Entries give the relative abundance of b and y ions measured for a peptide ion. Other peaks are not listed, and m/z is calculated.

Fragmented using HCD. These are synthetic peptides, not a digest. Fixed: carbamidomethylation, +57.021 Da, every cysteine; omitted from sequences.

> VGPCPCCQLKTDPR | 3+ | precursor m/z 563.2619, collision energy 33
157.097[25] (b2)
175.119[68] (y1)
272.172[999] (y2)
387.199[5] (y3)
414.181[16] (b4)
488.246[10] (y4)
509.261[4] (y8^2)
511.233[24] (b5)
589.276[6] (y9^2)
616.341[18] (y5)
637.803[97] (y10^2)
671.264[3] (b6)
708.807[16] (b12^2)
717.818[33] (y11^2)
729.425[4] (y6)
766.344[10] (y12^2)
794.855[13] (y13^2)
831.295[3] (b7)
857.484[3] (y7)
959.353[3] (b8)
1017.515[11] (y8)
1072.437[5] (b9)
1177.545[3] (y9)
1274.598[12] (y10)

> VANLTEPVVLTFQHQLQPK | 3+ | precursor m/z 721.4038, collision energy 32
147.113[84] (y1)
171.113[545] (b2)
244.166[976] (y2)
285.156[909] (b3)
372.224[113] (y3)
398.240[107] (b4)
485.308[76] (y4)
499.287[27] (b5)
513.280[36] (y8^2)
563.804[75] (y9^2)
613.367[138] (y5)
620.346[116] (y10^2)
628.330[29] (b6)
669.880[205] (y11^2)
719.414[42] (y12^2)
750.426[280] (y6)
767.941[999] (y13^2)
824.451[80] (b8)
832.462[160] (y14^2)
878.484[174] (y7)
882.986[236] (y15^2)
923.520[29] (b9)
939.528[70] (y16^2)
996.549[124] (y17^2)
1025.553[283] (y8)
1126.600[558] (y9)
1239.684[452] (y10)
1338.753[246] (y11)
1437.821[65] (y12)
1534.874[214] (y13)
1663.917[31] (y14)

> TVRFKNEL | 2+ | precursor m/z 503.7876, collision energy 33
132.102[147] (y1)
201.123[168] (b2)
261.145[36] (y2)
316.698[55] (b5^2)
357.224[328] (b3)
373.719[428] (b6^2)
375.187[46] (y3)
403.730[25] (y6^2)
438.240[668] (b7^2)
453.264[43] (y7^2)
503.282[52] (y4)
504.293[999] (b4)
632.388[827] (b5)
650.351[44] (y5)
746.431[424] (b6)
806.452[284] (y6)
875.473[122] (b7)
905.520[48] (y7)

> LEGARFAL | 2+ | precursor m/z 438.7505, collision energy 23
132.102[48] (y1)
203.139[13] (y2)
243.134[376] (b2)
300.155[17] (b3)
317.687[2] (y6^2)
337.685[4] (b6^2)
350.207[5] (y3)
371.193[4] (b4)
373.203[47] (b7^2)
382.208[16] (y7^2)
506.309[19] (y4)
527.294[11] (b5)
577.346[23] (y5)
634.367[999] (y6)
674.362[17] (b6)
745.399[90] (b7)
763.410[272] (y7)

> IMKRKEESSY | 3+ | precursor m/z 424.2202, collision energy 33
182.081[999] (y1)
269.113[154] (y2)
458.258[113] (b7^2)
501.774[248] (b8^2)
513.764[240] (y8^2)
545.290[644] (b9^2)
579.285[437] (y9^2)

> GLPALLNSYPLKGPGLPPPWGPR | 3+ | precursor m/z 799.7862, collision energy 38
171.113[65] (b2)
175.119[116] (y1)
258.140[23] (y4^2)
268.166[229] (b3)
272.172[41] (y2)
306.666[27] (y5^2)
329.193[59] (y3)
339.203[231] (b4)
355.193[146] (y6^2)
403.719[102] (y7^2)
452.287[99] (b5)
515.273[40] (y4)
612.325[174] (y5)
629.856[120] (y12^2)
709.378[233] (y6)
734.925[129] (y14^2)
806.431[999] (y7)
816.456[42] (y15^2)
916.994[43] (y17^2)
919.515[76] (y8)
973.536[76] (y18^2)
976.536[46] (y9)
1065.597[30] (y20^2)
1073.589[295] (y10)
1130.611[714] (y11)
1258.705[140] (y12)
1468.842[183] (y14)

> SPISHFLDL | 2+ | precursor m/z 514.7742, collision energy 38
132.102[999] (y1)
185.092[646] (b2)
247.129[879] (y2)
261.637[75] (b5^2)
298.176[165] (b3)
335.171[48] (b6^2)
360.213[42] (y3)
385.208[118] (b4)
449.227[46] (b8^2)
471.258[67] (y8^2)
507.281[63] (y4)
522.267[573] (b5)
644.340[189] (y5)
669.336[576] (b6)
731.372[267] (y6)
782.420[97] (b7)
844.456[159] (y7)
897.446[182] (b8)
941.509[26] (y8)

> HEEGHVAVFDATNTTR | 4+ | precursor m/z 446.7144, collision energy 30
175.119[185] (y1)
246.132[14] (y4^2)
267.109[80] (b2)
276.167[135] (y2)
295.620[238] (b5^2)
296.656[25] (y5^2)
345.154[411] (b6^2)
377.214[349] (y3)
380.672[999] (b7^2)
430.206[701] (b8^2)
431.867[26] (b12^3)
453.173[52] (b4)
491.257[706] (y4)
503.741[119] (b9^2)
561.254[896] (b10^2)
590.232[229] (b5)
592.305[194] (y5)
596.773[120] (b11^2)
689.300[85] (b6)
760.337[135] (b7)
859.406[61] (b8)

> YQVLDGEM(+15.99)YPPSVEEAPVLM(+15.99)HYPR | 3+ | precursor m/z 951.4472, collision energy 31
175.119[90] (y1)
272.172[213] (y2)
292.129[999] (b2)
391.198[295] (b3)
435.235[79] (y3)
514.771[141] (y8^2)
550.289[38] (y9^2)
572.294[100] (y4)
719.329[66] (y5)
728.866[21] (y12^2)
820.909[69] (y14^2)
832.413[83] (y6)
869.435[982] (y15^2)
931.482[36] (y7)
950.967[52] (y16^2)
1024.484[39] (y17^2)
1028.535[380] (y8)
1099.572[108] (y9)
1115.471[49] (b9)
1117.516[40] (y19^2)
1175.030[25] (y20^2)
1228.614[73] (y10)
1357.657[121] (y11)
1456.725[41] (y12)
1543.757[35] (y13)
1640.810[86] (y14)
1737.863[114] (y15)
1900.926[41] (y16)

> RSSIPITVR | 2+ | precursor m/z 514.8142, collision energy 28
175.119[999] (y1)
244.140[38] (b2)
271.158[50] (b5^2)
274.187[61] (y2)
375.235[61] (y3)
378.224[125] (b7^2)
427.758[39] (b8^2)
444.257[240] (b4)
585.372[292] (y5)
654.393[276] (b6)
698.456[82] (y6)
755.441[348] (b7)
785.488[111] (y7)
854.509[572] (b8)
872.520[470] (y8)